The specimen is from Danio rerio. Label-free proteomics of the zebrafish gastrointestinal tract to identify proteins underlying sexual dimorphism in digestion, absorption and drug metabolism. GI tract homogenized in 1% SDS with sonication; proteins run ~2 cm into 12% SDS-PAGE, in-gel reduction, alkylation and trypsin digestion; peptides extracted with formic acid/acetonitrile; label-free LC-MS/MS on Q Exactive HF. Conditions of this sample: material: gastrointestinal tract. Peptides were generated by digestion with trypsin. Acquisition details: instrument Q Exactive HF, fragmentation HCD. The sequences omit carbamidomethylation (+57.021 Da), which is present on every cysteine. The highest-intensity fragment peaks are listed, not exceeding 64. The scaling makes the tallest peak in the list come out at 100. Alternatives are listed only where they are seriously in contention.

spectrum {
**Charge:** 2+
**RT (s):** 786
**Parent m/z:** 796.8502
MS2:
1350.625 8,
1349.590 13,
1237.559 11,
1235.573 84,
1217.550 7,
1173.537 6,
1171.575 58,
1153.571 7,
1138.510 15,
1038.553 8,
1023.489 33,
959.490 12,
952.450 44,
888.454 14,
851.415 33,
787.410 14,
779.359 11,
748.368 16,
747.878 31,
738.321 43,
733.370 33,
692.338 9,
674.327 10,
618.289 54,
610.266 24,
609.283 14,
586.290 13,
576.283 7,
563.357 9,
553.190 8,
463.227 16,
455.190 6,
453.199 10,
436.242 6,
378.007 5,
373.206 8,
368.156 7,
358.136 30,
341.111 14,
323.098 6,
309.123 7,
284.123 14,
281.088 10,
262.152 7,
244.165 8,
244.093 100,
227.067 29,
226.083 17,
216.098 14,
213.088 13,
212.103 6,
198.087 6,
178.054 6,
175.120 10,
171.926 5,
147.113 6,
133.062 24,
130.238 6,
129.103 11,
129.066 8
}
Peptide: DQNPDATLQM[Oxidation]SNSR
Estimated confidence: 99%
Error: -2.4 ppm
Cleavages seen: 11 of 13
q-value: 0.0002
Neutral mass: 1591.686 Da
Stretches of unproven order: D1-Q2, S11-N12
Annotated peaks:
175.120	y1
262.152	y2
463.227	y4
610.266	y5
738.321	y6
851.415	y7
952.450	y8
1023.489	y9
1138.510	y10
1235.573	y11
618.289	y11++
1349.590	y12
244.093	b2
358.136	b3
455.190	b4
674.327	y6-CH4SO
787.410	y7-CH4SO
888.454	y8-CH4SO
959.490	y9-CH4SO
1171.575	y11-CH4SO
1217.550	y11-H2O
586.290	y11-CH4SO++
609.283	y11-H2O++
226.083	b2-H2O
227.067	b2-NH3
341.111	b3-NH3
553.190	b5-NH3
216.098	a2
212.103	internal-NP
213.088	internal-PD
284.123	internal-PDA